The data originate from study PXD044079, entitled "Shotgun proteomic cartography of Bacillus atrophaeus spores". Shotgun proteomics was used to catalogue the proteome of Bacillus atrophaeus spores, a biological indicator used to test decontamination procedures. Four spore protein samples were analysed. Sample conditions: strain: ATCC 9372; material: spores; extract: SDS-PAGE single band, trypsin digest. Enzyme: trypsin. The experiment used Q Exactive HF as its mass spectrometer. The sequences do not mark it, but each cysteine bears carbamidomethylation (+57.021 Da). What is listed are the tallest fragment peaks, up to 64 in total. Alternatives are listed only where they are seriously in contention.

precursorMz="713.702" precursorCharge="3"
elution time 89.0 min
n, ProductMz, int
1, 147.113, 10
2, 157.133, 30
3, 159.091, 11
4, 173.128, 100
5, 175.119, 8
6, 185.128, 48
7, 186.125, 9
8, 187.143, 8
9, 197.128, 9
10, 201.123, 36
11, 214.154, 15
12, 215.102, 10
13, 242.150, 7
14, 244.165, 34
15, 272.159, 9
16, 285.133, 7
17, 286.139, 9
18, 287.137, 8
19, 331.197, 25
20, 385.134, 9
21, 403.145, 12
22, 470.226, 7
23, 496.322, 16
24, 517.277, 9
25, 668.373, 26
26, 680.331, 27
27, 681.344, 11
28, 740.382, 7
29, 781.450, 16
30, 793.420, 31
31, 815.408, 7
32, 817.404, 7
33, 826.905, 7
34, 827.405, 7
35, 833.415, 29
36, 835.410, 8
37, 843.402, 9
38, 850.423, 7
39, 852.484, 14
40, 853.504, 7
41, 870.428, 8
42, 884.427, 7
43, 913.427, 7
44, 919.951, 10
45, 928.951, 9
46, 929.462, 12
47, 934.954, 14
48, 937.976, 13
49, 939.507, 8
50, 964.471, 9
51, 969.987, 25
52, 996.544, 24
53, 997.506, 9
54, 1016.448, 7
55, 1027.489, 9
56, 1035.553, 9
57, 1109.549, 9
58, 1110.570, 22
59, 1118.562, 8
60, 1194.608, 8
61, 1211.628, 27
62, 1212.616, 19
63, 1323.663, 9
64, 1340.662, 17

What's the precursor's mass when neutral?
Take the m/z, subtract 1.00728, multiply what remains by 3, and you get 2138.084 Da.

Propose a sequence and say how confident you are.
#1 LAVDADTIETNGSAIGDHVIK (confident)

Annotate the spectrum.
147.113: y1, 496.322: y4, 668.373: y6, 781.450: y7, 852.484: y8, 939.507: y9, 996.544: y10, 1110.570: y11, 1211.628: y12, 1340.662: y13, 835.410: y16^2+, 185.128: b2, 1194.608: y12-NH3, 1323.663: y13-NH3, 826.905: y16-NH3^2+, 919.951: y18-NH3^2+, 157.133: a2, 242.150: AIG internal, 272.159: SAI internal, 286.139: AVD internal, 403.145: DADT internal, 827.405: y16-NH3^2+ M+1